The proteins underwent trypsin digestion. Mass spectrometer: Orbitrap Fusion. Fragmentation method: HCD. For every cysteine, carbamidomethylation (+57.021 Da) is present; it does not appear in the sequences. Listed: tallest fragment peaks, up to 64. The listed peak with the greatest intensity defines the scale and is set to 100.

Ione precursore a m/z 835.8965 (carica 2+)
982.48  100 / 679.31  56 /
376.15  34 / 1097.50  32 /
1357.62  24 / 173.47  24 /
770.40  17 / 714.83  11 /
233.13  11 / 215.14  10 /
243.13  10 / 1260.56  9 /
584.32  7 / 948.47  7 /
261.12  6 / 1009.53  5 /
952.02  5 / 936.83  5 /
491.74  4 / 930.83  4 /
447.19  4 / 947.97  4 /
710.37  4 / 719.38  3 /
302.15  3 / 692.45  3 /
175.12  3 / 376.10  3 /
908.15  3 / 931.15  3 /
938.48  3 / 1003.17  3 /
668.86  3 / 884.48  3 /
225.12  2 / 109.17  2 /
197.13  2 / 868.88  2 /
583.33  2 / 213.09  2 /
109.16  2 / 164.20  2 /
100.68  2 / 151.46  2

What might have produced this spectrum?
ELAPYDPDWYFVR
Assignment confidence: very high, 99%

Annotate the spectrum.
y1: 175.12
y4: 584.32
y5: 770.40
y7: 982.48
y7^2: 491.74
y8: 1097.50
y9: 1260.56
y10: 1357.62
y10^2: 679.31
y11^2: 714.83
b2: 243.13
b2-18: 225.12
a2: 215.14
internal DP: 213.09
internal PY-28: 233.13
internal PY: 261.12
internal PYD: 376.15
internal APYD: 447.19

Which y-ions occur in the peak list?
y1, y4, y5, y7, y8, y9, y10 and y11.